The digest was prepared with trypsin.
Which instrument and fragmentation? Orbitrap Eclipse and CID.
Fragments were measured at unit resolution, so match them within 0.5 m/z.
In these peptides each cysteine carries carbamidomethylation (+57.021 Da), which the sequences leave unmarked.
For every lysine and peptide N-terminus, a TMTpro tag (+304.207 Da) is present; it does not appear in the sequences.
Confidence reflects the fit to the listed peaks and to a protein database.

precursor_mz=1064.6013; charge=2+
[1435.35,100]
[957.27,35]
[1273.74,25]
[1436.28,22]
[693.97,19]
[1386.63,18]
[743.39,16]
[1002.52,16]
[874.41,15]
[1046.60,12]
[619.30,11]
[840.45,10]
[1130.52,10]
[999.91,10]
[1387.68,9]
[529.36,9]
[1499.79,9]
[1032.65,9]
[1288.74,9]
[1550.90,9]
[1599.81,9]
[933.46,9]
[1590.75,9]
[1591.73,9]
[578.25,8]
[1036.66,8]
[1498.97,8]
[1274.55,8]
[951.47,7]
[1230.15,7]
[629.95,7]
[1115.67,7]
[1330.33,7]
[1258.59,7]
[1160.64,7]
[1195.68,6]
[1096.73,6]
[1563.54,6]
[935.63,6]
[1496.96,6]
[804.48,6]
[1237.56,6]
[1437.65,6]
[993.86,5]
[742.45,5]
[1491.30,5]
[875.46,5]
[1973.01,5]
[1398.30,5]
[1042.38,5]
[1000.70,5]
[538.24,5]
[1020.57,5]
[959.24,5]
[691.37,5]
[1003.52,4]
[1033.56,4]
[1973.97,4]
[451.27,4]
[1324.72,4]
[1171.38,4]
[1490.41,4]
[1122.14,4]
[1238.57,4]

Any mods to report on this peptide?
Modifications to report: none.

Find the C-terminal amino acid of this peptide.
Arginine, symbol R.

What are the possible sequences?
  TGDLLEVQQPVDLGALR (confidence 99%)

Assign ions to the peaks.
ion	m/z
y5	529.36
b3	578.25
b4	691.37
y7	743.39
b5	804.48
y8	840.45
b6	933.46
y9-17	951.47
b7	1032.65
b7+i	1033.56
b8	1160.64
y11	1195.68
b9	1288.74
y12	1324.72
y13	1437.65
y14	1550.90
b12	1599.81